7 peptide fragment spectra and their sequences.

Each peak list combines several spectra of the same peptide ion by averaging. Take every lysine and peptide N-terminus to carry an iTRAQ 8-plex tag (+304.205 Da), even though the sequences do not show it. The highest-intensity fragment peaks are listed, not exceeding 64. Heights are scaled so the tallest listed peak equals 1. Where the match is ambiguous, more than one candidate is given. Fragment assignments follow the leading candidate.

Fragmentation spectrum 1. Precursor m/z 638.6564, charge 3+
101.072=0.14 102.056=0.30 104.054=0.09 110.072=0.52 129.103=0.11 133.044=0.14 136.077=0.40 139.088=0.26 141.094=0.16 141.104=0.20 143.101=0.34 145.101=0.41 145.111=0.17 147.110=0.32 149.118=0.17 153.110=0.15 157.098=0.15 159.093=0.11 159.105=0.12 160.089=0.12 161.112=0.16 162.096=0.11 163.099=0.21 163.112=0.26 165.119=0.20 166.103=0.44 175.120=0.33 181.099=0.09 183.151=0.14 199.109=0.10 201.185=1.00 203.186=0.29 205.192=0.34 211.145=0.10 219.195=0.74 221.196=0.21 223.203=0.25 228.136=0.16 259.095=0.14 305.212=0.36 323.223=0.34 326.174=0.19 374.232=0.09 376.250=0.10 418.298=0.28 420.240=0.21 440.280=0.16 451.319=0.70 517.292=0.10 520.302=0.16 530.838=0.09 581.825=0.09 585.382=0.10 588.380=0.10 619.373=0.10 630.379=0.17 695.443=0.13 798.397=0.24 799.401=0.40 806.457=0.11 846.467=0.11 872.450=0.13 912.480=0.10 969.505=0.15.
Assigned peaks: 101.072 imm Q, 136.077 imm Y, 175.120 y1, 305.212 tag ion, 520.302 b2, 585.382 y5, 798.397 b4, 872.450 y8, 969.505 y9
Candidate sequences:
  SQYDFPGDDTPIVR | 0.90

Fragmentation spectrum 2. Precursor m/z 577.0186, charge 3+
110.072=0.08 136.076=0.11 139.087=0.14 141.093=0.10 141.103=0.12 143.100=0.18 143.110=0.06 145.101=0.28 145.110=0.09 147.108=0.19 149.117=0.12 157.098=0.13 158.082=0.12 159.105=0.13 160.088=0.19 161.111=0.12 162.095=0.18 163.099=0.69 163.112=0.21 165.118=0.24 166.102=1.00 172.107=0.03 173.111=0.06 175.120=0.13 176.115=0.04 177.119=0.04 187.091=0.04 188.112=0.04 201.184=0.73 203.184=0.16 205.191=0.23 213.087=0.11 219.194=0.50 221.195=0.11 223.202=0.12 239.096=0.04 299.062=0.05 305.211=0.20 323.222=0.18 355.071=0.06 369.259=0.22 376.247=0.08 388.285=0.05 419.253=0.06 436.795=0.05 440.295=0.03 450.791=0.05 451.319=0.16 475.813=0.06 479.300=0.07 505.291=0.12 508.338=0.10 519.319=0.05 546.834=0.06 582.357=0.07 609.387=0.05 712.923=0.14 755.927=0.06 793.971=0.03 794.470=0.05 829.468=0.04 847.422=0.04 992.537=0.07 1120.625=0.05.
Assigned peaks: 136.076 imm Y, 305.211 tag ion, 369.259 b1^2+, 450.791 b2^2+, 451.319 y1, 479.300 b3^2+, 508.338 y2, 609.387 y3, 829.468 y5, 992.537 y6
Candidate sequences:
  KYGYTGK | 0.90

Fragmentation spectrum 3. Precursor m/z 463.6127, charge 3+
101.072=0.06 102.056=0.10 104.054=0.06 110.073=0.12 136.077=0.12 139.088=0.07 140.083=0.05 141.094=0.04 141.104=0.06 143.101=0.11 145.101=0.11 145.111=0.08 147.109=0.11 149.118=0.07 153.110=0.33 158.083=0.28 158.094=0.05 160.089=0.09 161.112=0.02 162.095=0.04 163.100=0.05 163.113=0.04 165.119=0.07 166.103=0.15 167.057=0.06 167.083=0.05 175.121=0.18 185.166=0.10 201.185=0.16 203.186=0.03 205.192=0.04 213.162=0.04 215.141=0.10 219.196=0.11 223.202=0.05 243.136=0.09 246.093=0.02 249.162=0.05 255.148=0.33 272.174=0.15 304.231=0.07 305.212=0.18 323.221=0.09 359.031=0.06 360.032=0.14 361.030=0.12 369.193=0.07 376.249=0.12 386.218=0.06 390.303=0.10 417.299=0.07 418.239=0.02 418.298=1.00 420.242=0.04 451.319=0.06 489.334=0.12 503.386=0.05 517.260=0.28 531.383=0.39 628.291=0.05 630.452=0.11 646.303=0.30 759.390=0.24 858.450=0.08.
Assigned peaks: 102.056 imm E, 104.054 imm M, 158.094 y1-NH3, 175.121 y1, 185.166 int(IV-CO), 213.162 int(IV), 215.141 int(IE-CO), 243.136 int(IE), 246.093 int(MN), 255.148 y2-NH3, 272.174 y2, 305.212 tag ion, 369.193 y3-NH3, 386.218 y3, 390.303 a1, 418.298 b1, 503.386 a2, 517.260 y4, 531.383 b2, 628.291 y5-H2O, 630.452 b3, 646.303 y5, 759.390 y6, 858.450 y7
Candidate sequences:
  LIVIEMNPR | 0.99

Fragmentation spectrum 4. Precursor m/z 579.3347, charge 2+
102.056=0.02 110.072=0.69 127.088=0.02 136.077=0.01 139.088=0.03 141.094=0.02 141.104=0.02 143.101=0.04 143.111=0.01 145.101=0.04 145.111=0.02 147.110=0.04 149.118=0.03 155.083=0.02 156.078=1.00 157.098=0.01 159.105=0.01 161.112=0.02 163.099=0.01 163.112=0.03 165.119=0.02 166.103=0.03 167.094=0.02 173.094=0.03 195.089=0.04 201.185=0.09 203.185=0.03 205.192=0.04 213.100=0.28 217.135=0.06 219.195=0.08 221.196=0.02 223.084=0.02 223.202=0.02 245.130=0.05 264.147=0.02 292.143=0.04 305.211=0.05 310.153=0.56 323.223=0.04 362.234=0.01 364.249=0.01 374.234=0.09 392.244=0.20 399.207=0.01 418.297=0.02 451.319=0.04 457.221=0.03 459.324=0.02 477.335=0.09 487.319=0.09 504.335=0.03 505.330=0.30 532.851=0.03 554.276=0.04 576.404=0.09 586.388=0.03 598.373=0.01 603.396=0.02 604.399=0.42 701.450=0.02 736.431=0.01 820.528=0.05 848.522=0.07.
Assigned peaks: 110.072 imm H, 127.088 int(PG-CO), 155.083 int(PG), 156.078 y1, 195.089 y2-H2O, 213.100 y2, 217.135 int(PF-CO), 245.130 int(PF), 292.143 y3-H2O, 305.211 tag ion, 310.153 y3, 364.249 a1, 392.244 b1, 399.207 int(PFPG), 457.221 y4, 477.335 a2, 487.319 b2-H2O, 505.330 b2, 554.276 y5, 576.404 a3, 586.388 b3-H2O, 604.399 b3, 701.450 b4, 820.528 a5, 848.522 b5
Candidate sequences:
  SLVPFPGH | 0.99

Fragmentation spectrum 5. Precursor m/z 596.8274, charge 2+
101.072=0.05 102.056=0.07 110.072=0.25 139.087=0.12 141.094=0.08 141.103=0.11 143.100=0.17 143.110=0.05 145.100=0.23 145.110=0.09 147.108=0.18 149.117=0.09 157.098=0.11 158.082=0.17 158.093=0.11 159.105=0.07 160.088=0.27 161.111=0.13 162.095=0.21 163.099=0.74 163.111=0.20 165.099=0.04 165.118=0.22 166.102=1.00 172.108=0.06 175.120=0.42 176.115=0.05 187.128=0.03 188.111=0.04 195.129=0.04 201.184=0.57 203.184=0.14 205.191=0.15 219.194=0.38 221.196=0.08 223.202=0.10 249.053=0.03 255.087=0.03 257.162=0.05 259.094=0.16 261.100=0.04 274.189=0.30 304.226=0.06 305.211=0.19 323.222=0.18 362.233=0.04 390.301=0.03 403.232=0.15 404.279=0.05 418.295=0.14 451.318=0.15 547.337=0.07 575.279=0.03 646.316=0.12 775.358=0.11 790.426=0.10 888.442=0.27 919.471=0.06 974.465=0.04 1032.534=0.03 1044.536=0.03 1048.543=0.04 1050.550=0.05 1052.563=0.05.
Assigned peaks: 102.056 imm E, 158.093 y1-NH3, 175.120 y1, 257.162 y2-NH3, 274.189 y2, 305.211 tag ion, 390.301 a1, 403.232 y3, 418.295 b1, 547.337 b2, 575.279 y5, 646.316 y6, 775.358 y7, 790.426 b5, 919.471 b6
Candidate sequences:
  LEAGDEVR | 0.99

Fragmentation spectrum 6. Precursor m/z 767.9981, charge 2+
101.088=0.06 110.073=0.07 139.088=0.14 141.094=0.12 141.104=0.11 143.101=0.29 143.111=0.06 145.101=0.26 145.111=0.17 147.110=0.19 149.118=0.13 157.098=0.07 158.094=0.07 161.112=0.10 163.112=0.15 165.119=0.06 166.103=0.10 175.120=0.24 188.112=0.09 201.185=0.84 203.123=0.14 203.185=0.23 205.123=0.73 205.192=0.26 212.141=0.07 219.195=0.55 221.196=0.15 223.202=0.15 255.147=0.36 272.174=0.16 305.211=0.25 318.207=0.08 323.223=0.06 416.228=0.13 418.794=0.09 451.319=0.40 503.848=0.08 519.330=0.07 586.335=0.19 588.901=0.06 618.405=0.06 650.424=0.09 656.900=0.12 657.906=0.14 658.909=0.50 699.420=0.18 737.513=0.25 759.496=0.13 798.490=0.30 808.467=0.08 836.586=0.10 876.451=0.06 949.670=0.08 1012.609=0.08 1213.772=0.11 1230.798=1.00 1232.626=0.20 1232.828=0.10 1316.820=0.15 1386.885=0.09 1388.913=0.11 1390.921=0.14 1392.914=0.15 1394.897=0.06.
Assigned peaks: 158.094 y1-NH3, 175.120 y1, 255.147 y2-NH3, 272.174 y2, 305.211 tag ion, 416.228 y4, 503.848 b4^2+, 586.335 y6, 588.901 b6^2+, 699.420 y7, 737.513 b1, 759.496 parent-NH3^2+, 798.490 y8, 836.586 b2, 949.670 b3
Candidate sequences:
  KVIGIGSPR | 0.99

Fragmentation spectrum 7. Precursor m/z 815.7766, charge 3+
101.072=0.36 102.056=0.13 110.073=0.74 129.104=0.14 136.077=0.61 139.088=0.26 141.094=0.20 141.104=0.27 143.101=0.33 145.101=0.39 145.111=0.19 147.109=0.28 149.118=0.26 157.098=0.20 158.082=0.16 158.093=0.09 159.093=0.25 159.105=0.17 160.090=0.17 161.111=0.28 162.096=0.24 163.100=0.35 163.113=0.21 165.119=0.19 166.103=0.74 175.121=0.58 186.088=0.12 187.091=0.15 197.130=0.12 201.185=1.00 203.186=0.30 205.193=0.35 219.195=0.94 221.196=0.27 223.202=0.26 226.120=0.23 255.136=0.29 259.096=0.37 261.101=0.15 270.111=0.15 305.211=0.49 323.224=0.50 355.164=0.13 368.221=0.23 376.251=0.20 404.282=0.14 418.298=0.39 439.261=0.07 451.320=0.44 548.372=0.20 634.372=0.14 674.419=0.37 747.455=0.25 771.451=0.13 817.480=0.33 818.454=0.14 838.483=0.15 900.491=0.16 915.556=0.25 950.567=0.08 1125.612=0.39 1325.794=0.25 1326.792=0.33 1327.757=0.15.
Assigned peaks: 101.072 imm Q, 102.056 imm E, 136.077 imm Y, 158.093 y1-NH3, 175.121 y1, 305.211 tag ion, 418.298 b1, 674.419 b4, 771.451 y7, 900.491 y8, 950.567 b6, 1125.612 y10
Candidate sequences:
  LANAYLQGGQPQEAANILNR | 0.90

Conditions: Biological source: Escherichia coli. Note that fragmentation was by HCD.